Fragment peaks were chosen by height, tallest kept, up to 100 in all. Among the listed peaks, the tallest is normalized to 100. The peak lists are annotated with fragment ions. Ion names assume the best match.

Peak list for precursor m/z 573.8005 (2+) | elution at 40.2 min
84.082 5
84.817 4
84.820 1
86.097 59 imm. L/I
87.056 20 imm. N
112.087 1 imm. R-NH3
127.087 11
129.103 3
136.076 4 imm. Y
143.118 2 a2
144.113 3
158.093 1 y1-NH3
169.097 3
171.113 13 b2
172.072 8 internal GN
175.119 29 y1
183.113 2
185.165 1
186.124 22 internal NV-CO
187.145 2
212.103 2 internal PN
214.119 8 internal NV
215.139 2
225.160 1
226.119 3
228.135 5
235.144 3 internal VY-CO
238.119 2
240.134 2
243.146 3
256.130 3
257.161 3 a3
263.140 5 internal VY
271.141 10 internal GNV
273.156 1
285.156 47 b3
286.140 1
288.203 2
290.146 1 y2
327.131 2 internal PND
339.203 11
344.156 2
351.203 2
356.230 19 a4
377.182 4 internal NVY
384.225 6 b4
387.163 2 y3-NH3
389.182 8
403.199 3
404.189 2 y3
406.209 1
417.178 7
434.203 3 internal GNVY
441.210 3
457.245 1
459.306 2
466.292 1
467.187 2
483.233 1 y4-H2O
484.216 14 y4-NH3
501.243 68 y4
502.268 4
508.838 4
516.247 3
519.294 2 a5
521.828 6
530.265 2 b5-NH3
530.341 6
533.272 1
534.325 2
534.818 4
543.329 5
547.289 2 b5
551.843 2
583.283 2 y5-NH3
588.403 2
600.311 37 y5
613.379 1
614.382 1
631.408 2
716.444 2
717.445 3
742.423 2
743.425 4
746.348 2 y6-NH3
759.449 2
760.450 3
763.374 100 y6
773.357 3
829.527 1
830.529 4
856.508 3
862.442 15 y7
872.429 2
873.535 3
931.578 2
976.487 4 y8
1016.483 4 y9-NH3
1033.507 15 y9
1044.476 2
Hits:
* IGNVYVPNDR: 0.99
Precursor mass error: +3.1 ppm
Intensity explained: 75%
Backbone bonds with an ion: 9 of 9
Neutral mass: 1145.586 Da
Stretches of unproven order: none

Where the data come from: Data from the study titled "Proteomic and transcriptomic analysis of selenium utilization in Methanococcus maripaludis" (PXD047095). Derived from Methanococcus maripaludis. Proteins were digested with trypsin. Instrument used: Q Exactive. Fragmentation used: HCD.